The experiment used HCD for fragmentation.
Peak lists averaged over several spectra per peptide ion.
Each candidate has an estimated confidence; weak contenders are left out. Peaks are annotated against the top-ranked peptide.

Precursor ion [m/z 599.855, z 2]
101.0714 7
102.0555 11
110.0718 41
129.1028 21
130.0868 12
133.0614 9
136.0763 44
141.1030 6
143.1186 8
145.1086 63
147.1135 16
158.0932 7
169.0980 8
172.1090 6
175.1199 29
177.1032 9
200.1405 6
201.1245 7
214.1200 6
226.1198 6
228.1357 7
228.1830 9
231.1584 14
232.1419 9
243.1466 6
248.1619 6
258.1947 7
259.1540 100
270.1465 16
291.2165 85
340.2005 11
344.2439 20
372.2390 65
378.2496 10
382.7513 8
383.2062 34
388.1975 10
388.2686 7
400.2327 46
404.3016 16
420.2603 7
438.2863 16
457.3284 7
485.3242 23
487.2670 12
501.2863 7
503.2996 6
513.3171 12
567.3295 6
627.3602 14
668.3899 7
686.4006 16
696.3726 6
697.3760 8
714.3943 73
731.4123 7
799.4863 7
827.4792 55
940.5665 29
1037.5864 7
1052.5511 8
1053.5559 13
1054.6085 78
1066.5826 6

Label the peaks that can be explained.
175.1199 -> y1+ +R; 232.1419 -> y2+ +G; 400.2327 -> y4+ +PA; 513.3171 -> y5+ +I; 627.3602 -> y6+ +N; 714.3943 -> y7+ +S; 827.4792 -> y8+ +I; 940.5665 -> y9+ +I; 259.1540 -> b1+ +[iTRAQ4plex]-N; 372.2390 -> b2+ +I; 485.3242 -> b3+ +I; 686.4006 -> b5+ +SN; 799.4863 -> b6+ +I; 158.0932 -> y1-NH3+; 383.2062 -> y4-NH3+; 668.3899 -> b5-H2O+; 231.1584 -> a1+; 344.2439 -> a2+; 457.3284 -> a3+; 141.1030 -> internal-PA-CO; 169.0980 -> internal-PA; 200.1405 -> internal-NI-CO; 201.1245 -> internal-IS; 226.1198 -> internal-PAG; 228.1357 -> internal-NI; 145.1086 -> intact tag

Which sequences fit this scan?
[iTRAQ4plex]-NIISNIPAGR
Probability: 0.99

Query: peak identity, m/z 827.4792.
The peak at m/z 827.4792 is y8+: the last 8 residues (ISNIPAGR), charge 1+.